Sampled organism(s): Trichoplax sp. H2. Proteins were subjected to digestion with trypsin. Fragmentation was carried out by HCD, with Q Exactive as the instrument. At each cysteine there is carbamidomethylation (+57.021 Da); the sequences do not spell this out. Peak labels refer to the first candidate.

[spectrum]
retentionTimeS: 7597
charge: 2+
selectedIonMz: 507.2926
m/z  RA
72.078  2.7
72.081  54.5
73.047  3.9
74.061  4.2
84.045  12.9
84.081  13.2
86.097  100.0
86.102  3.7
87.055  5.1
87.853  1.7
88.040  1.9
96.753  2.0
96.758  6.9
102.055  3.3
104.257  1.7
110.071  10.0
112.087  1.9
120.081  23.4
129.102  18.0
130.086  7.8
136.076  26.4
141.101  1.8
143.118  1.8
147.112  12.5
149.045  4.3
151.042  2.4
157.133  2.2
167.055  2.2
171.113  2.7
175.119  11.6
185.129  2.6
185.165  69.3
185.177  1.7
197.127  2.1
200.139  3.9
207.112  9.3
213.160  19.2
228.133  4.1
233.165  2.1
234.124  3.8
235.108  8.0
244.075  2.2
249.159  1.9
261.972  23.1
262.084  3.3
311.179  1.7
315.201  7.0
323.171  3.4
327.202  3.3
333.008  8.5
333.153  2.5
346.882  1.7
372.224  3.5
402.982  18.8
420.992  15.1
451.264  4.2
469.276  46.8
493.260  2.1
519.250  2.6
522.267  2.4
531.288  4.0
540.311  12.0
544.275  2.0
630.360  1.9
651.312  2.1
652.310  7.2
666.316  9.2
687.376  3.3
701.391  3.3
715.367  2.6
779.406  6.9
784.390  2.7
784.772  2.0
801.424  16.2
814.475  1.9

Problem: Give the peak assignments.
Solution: 86.097 -> Imm-L/I, 185.165 -> a2, 72.081 -> Imm-V, 469.276 -> y5, 120.081 -> Imm-F, 213.160 -> b2, 129.102 -> y1-H2O, 801.424 -> y8, 84.081 -> Imm-K-NH3, 147.112 -> y1, 540.311 -> y6, 130.086 -> y1-NH3, 315.201 -> y3, 779.406 -> b8-NH3, 87.055 -> Imm-N, 228.133 -> internal-IN, 200.139 -> y2-H2O, 372.224 -> y4, 323.171 -> internal-APGP, 687.376 -> y7, 327.202 -> b3, 784.390 -> y8-NH3, 333.153 -> internal-NFA

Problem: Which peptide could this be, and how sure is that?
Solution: VINFAPGPAK
Estimated probability: 99%

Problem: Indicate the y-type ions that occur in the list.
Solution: y1, y3, y4, y5, y6, y7 and y8.